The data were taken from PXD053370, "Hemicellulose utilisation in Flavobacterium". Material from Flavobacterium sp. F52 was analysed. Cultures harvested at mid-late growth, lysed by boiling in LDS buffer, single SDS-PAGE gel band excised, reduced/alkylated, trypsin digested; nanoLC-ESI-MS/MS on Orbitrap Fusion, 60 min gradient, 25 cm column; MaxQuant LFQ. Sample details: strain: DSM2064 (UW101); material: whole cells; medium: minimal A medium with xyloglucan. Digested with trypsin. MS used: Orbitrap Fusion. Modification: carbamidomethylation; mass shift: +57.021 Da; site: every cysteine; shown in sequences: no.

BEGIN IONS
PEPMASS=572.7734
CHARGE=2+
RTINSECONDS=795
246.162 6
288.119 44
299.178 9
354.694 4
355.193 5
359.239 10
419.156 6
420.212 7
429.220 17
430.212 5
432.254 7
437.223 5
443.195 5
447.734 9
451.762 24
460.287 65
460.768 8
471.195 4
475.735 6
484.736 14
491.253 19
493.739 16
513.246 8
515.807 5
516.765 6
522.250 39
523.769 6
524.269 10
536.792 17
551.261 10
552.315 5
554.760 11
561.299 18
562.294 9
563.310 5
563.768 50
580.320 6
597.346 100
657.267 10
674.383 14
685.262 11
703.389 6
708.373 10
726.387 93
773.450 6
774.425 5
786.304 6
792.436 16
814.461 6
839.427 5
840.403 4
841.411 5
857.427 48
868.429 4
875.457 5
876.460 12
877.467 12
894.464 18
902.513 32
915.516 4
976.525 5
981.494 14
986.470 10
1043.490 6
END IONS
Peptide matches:
1. TGEMEHTLAR [high]
Modifications: none
Theoretical neutral mass: 1143.5343 Da
Share of listed intensity explained: 62%
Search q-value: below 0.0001
Precursor neutral mass: 1143.532 Da
Fragment matches: y3 359.239, y4 460.287, y5 597.346, y5^2 299.178, y6 726.387, y7 857.427, y7^2 429.220, y8 986.470, y8^2 493.739, y9 1043.490, y9^2 522.250, b3 288.119, b4 419.156, b6 685.262, b7 786.304, y5-17 580.320, y6-18 708.373, y6-18^2 354.694, y7-17 840.403, y7-18^2 420.212, y8-18^2 484.736, y9-18^2 513.246, a6 657.267, precursor-18^2 563.768, y7-17 M+1 841.411